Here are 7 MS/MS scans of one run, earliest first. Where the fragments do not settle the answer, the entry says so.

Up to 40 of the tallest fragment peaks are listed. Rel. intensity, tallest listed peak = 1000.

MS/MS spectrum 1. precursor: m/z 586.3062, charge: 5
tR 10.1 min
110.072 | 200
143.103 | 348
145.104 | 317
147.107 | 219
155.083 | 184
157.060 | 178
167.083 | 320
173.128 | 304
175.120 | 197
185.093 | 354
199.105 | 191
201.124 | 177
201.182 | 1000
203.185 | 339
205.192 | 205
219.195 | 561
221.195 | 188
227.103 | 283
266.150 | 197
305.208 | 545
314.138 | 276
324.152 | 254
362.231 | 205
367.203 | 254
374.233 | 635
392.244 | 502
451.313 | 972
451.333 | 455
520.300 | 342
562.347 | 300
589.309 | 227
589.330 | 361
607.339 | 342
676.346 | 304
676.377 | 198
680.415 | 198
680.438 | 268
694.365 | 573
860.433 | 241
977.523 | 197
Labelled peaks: 451.313: y(1), 694.365: b(4), 392.244: b(1), 589.330: b(3)-18, 520.300: b(2), 607.339: b(3), 676.346: b(4)-18, 562.347: y(2)-17, 324.152: internal-PPE, 860.433: b(6)-18, 680.415: y(3), 977.523: b(7)
Proposed peptide: [+304.2054]-SQSSPSVTVDSPPESSSAAAATQK[+304.2054] 90%

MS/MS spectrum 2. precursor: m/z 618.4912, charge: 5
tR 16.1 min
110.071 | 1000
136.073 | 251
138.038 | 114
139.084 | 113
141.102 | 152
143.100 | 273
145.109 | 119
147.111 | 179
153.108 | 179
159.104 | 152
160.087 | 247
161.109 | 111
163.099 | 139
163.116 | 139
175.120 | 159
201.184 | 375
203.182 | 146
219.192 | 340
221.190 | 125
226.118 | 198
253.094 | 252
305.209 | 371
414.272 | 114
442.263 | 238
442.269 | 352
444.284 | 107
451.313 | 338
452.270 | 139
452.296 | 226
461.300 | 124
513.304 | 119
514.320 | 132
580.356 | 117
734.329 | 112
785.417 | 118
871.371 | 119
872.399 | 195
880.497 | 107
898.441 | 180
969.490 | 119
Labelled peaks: 110.071: H immonium, 305.209: tag ion, 442.269: b(1), 898.441: b(5), 175.120: y(1), 871.371: y(7), 969.490: b(6), 513.304: b(2), 414.272: a(1), 734.329: y(6)
Proposed peptide: [+304.2054]-HAC[+57.0215]PQAFTFAHDTPSLMHQC[+57.0215]SSPR with an M+1 precursor 80%

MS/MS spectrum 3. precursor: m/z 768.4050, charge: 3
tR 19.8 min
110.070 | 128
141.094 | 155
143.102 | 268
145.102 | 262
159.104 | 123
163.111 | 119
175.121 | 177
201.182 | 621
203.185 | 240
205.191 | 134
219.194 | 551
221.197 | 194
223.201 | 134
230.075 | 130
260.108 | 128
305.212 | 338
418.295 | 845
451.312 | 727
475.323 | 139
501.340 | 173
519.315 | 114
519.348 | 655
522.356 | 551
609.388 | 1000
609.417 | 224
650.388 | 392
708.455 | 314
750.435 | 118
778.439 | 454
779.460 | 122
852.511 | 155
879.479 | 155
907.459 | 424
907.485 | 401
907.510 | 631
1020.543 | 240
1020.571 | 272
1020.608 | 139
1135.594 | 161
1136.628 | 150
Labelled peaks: 609.388: y(3), 418.295: b(1), 451.312: y(1), 519.348: b(2), 522.356: y(2), 778.439: b(4), 907.485: b(5), 650.388: b(3), 305.212: tag ion, 708.455: y(4), 1020.571: b(6), 501.340: b(2)-18, 1135.594: b(7), 852.511: y(6), 230.075: internal-DN, 260.108: internal-MQ
Proposed peptide: [+304.2054]-LTMQEIDNSN[+0.9840]GSVSAK[+304.2054] 80%; or [+304.2054]-LTMQEIDN[+0.9840]SNGSVSAK[+304.2054] 15%
The site of the modification is ambiguous.

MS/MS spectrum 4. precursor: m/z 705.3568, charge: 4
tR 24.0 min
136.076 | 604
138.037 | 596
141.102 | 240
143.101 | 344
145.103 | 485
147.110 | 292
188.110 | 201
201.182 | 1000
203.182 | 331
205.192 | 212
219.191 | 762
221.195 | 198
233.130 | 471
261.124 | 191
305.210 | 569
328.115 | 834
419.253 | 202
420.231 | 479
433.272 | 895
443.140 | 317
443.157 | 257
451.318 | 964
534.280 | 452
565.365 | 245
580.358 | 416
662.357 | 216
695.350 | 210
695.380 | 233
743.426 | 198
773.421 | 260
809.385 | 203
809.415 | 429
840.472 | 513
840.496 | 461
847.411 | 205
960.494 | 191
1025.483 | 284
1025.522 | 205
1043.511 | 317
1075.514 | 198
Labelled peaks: 451.318: y(1), 328.115: internal-DPD, 136.076: Y immonium, 305.210: tag ion, 840.472: y(4), 534.280: b(2), 580.358: y(2), 443.140: internal-DPDD, 847.411: b(5), 419.253: b(1), 1075.514: b(7), 743.426: y(3), 960.494: b(6)
Proposed peptide: [+304.2054]-NN[+0.9840]QQGIDPDDVYSQVPYEK[+304.2054] 65%; or [+304.2054]-N[+0.9840]NQQGIDPDDVYSQVPYEK[+304.2054] 30%
The site of the modification is ambiguous.

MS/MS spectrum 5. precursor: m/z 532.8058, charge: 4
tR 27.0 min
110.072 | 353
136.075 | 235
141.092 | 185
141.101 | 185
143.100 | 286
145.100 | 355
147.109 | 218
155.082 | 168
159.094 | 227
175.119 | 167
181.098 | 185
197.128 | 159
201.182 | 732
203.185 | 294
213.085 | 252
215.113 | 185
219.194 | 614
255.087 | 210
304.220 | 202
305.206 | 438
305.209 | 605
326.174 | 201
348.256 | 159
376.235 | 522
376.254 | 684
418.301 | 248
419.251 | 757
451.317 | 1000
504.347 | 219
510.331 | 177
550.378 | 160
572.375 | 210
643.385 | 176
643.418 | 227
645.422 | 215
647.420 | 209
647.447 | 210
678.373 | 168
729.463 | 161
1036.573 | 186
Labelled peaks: -
Proposed peptide: unassigned

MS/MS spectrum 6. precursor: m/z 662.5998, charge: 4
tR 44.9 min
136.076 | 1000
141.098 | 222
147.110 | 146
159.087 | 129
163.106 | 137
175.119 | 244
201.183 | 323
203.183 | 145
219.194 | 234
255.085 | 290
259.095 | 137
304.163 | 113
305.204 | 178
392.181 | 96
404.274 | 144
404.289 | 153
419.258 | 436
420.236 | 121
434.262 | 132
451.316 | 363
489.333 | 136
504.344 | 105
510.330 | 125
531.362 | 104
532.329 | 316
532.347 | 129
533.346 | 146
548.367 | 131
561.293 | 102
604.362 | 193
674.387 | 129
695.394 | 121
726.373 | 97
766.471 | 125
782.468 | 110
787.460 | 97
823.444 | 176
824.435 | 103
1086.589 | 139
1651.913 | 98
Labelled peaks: 136.076: Y immonium, 419.258: b(1), 451.316: y(1), 823.444: y(4), 533.346: b(2) M+1, 1086.589: b(6), 532.347: b(2), 695.394: b(3), 504.344: a(2), 726.373: y(3), 392.181: internal-YID
Proposed peptide: [+304.2054]-NIYYIDLYNIYAPDC[+57.0215]K[+304.2054] with an M+1 precursor 75%; or [+304.2054]-NIYYIDLYN[+0.9840]IYAPDC[+57.0215]K[+304.2054] 10%
The 1 Da shift has two readings: isotope or deamidation.

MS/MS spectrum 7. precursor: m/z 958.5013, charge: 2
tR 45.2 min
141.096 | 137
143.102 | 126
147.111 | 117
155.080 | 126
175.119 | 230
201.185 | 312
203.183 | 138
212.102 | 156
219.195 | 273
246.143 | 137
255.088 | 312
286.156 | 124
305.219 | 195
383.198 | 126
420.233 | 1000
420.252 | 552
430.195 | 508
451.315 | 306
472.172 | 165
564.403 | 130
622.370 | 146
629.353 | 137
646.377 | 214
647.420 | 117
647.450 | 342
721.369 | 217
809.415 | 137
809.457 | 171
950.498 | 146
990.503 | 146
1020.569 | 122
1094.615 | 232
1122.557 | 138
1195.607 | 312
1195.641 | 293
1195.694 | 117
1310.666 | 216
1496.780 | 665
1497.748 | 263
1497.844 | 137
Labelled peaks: 420.233: b(1), 1496.780: y(12), 1195.641: y(9), 175.119: y(1), 721.369: b(4), 1310.666: y(10), 646.377: y(5), 990.503: b(6)-18, 629.353: y(5)-17, 809.415: y(6)
Proposed peptide: [+304.2054]-N[+0.9840]SVDTWVYPNLFR 90%

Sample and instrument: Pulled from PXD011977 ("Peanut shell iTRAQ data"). The origin of the sample is Arachis hypogaea. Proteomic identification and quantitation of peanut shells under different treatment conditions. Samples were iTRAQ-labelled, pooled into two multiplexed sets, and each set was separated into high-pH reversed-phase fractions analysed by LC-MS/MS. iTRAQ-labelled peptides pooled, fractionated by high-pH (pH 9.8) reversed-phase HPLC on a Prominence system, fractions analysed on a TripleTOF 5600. The sample: run type: fraction series; material: shell; extract: high-pH reversed-phase peptide fraction; itraq channels: mixed treatment conditions. Protease: trypsin. The mass spectrometer was TripleTOF 5600.